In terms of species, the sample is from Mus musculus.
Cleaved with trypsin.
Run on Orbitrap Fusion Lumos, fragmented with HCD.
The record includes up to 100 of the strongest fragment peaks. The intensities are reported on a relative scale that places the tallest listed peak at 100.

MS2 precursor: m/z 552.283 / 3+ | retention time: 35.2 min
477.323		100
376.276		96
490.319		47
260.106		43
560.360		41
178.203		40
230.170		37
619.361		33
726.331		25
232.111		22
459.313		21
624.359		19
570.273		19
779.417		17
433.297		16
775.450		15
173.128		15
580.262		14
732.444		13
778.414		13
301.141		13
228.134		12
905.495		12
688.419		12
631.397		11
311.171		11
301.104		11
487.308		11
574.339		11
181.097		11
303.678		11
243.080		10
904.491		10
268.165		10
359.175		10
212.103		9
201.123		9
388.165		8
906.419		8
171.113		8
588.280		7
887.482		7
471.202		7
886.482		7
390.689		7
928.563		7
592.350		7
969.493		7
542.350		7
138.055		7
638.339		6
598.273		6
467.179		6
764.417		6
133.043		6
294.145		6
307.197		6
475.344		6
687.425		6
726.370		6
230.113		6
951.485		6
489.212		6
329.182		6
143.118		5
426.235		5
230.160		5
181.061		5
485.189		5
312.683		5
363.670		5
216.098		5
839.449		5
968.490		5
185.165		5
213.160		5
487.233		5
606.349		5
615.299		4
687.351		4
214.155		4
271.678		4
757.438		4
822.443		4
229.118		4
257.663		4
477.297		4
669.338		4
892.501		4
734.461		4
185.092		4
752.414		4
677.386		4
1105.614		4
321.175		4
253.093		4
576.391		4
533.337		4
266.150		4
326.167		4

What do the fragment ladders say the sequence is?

The precursor m/z of 552.283 at charge 3+ translates to a neutral mass of 1653.827 Da.

y-ion ladder, read starting at the C-terminus, from H2O plus a proton (19.018):
y1 376.276: +357.258 = K(+229.16)
y2 477.323: +101.047 = T
y3 624.359: +147.036 = M(+15.99)
y? 752.414: +128.055 = a gap that could be Q, or A + G
y? 839.449: +87.035 = S
y? 968.490: +129.041 = E
Between the last y ion and the whole peptide (MH+): 686.34 = an unread stretch

With a proton (1.007) as the starting point, the b ladder from the N-terminus reads:
b2 260.106: +259.099 = a gap that could be C(+57.02) + V, or M + Q
b3 359.175: +99.069 = V
b4 487.233: +128.058 = Q
b5 588.280: +101.047 = T
b6 687.351: +99.071 = V

Combined: (259.099 Da)VQTVES(128.055 Da)M(ox)TK(tmt). These steps give only the mass of each gap.

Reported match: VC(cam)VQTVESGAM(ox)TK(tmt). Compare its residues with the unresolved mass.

Gap 259.099 -> VC(cam) (259.099)
Gap 128.055 -> GA (128.059)
Calculated mass 1653.827 Da; observed 1653.827 Da.

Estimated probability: 99%
Interpreted peaks: y(1) (376.276), y(2) (477.323), y(3) (624.359), y(3)++ (312.683), y(5) (752.414), y(6) (839.449), y(7) (968.490), b(2) (260.106), b(3) (359.175), b(4) (487.233), b(5) (588.280), b(6) (687.351), y(2)-H2O (459.313), y(2)-H2O++ (230.160), y(3)-CH4SO (560.360), y(3)-H2O (606.349), y(3)-H2O++ (303.678), y(4)-CH4SO (631.397), y(4)-H2O (677.386), y(5)-CH4SO (688.419), y(6)-CH4SO (775.450), y(7)-CH4SO (904.491), b(5)-H2O (570.273), b(6)-H2O (669.338), a(2) (232.111), int(SGA) (216.098), int(VQT-H2O) (311.171), int(VQT) (329.182), int(C(cam)VQ) (388.165), int(C(cam)VQT) (489.212), imm. C(cam) (133.043), intact tag (230.170)